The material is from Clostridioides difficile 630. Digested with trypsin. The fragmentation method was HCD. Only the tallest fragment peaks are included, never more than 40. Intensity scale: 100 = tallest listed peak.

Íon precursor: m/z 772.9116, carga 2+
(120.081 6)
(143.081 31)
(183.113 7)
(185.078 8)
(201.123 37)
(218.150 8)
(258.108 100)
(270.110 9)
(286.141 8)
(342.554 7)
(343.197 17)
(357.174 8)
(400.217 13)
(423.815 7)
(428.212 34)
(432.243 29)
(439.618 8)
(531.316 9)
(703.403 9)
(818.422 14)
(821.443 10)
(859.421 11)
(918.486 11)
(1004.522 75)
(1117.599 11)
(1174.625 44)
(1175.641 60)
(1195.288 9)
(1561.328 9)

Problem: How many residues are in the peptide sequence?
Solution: The peptide has 16 residues.

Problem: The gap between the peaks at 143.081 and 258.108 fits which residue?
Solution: The peaks are 115.027 apart, matching aspartate (D) with residue mass 115.027.

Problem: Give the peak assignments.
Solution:
218.150	y2 +AK
432.243	y4 +DV
531.316	y5 +V
703.403	y7 +TA
818.422	y8 +D
1004.522	y10 +SV
1117.599	y11 +I
1174.625	y12 +G
143.081	b2 +AA
258.108	b3 +D
428.212	b5 +IG
201.123	y2-NH3
400.217	a5
286.141	internal DIG
357.174	internal ADIG

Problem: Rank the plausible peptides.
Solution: AADIGISVDTAVDVAK, confident

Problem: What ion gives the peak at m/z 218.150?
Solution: At m/z 218.150 the ion is y2, which denotes the last 2 residues (AK), charge 1+.